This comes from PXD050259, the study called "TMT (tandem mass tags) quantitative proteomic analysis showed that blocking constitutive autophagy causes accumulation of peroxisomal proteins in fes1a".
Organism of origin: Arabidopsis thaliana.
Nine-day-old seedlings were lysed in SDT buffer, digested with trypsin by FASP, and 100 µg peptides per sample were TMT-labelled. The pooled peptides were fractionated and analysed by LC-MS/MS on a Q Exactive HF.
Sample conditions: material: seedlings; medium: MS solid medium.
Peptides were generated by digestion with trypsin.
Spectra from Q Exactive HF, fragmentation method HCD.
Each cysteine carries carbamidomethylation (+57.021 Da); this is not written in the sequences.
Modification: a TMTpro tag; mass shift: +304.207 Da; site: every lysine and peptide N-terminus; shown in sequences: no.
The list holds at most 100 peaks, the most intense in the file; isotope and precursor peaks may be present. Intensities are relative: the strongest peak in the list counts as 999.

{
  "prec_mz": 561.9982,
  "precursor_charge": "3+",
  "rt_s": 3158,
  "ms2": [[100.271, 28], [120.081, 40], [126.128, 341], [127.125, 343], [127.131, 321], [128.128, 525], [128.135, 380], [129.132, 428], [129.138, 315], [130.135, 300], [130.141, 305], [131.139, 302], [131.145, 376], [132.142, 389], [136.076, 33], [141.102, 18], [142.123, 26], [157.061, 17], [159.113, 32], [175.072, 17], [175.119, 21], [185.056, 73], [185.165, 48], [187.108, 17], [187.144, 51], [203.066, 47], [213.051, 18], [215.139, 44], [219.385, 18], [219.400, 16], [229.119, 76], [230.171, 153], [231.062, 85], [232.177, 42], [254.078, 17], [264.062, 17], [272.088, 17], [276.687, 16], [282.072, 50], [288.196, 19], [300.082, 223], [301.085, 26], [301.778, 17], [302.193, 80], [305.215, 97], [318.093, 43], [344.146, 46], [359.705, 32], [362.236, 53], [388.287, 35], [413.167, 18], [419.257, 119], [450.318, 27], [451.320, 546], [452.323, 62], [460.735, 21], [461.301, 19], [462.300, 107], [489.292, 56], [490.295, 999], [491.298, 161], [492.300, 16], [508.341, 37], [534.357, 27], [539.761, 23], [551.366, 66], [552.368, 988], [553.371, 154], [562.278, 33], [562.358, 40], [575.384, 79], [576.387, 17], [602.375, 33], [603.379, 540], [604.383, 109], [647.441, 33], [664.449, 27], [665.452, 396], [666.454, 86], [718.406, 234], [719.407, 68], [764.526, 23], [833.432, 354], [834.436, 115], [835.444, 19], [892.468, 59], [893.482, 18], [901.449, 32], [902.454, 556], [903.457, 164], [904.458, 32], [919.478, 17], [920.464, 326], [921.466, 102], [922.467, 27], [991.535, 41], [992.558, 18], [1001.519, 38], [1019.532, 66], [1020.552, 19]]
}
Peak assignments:
451.320  y1
552.368  y2
276.687  y2^2+
665.452  y3
764.526  y4
362.236  b1
419.257  b2
490.295  b3
603.379  b4
718.406  b5
833.432  b6
920.464  b7
1019.532  b8
534.357  y2-H2O
647.441  y3-H2O
902.454  b7-H2O
1001.519  b8-H2O
462.300  a3
575.384  a4
892.468  a7
991.535  a8
159.113  int. SV-CO
175.072  int. DS-CO
185.056  int. DS-H2O
187.108  int. SV
187.144  int. IT-CO
203.066  int. DS
215.139  int. IT
229.119  int. ID
231.062  int. DD
300.082  int. DDS-H2O
318.093  int. DDS
344.146  int. IDD
305.215  cleaved tag
126.128  tag reporter
127.125  tag reporter
127.131  tag reporter
128.128  tag reporter
128.135  tag reporter
129.132  tag reporter
129.138  tag reporter
130.135  tag reporter
130.141  tag reporter
131.139  tag reporter
131.145  tag reporter
132.142  tag reporter
301.085  int. DDS-H2O M+1
452.323  y1 M+1
491.298  b3 M+1
492.300  b3 M+2
553.371  y2 M+1
576.387  a4 M+1
604.383  b4 M+1
666.454  y3 M+1
719.407  b5 M+1
834.436  b6 M+1
835.444  b6 M+2
903.457  b7-H2O M+1
904.458  b7-H2O M+2
921.466  b7 M+1
922.467  b7 M+2
Top candidate: GGAIDDSVITK (prob. 99%)
Formula: C61[13C]14H128N14[15N]4O24; Precursor mass error: +1.6 ppm; Bonds covered: 10 of 10; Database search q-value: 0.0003; Precursor neutral mass: 1682.973 Da; Order taken from the database: none